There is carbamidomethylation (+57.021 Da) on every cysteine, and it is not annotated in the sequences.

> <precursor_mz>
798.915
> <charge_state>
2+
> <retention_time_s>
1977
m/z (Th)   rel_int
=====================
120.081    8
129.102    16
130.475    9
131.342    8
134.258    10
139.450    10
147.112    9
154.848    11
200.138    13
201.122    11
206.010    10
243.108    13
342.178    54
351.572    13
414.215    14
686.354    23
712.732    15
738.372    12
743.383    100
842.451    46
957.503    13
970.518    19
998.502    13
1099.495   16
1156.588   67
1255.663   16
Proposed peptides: {"VNQVWQVGPGVSNGR": "90%"}
Mods: none | Calculated monoisotopic mass: 1595.8168 Da | Share of listed intensity explained: 64% | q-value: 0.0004 | Measured neutral mass: 1595.815 Da | Order not fixed by the main ion series: V1-Q3, P9-R15
Assigned peaks:
  743.38 y(8)
  1156.59 y(11)
  342.18 b(3)
  842.45 y(9)
  686.35 y(7)
  970.52 y(10)
  1255.66 y(12)
  414.22 QVW internal
  243.11 NQ internal

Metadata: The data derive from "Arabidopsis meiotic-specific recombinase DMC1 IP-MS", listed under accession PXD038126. In terms of species, the sample is from Arabidopsis thaliana. Sample conditions: treatment: anti-FLAG immunoprecipitation. The enzyme used for digestion was trypsin. Fragment spectra were generated by HCD and measured on Orbitrap Fusion Lumos.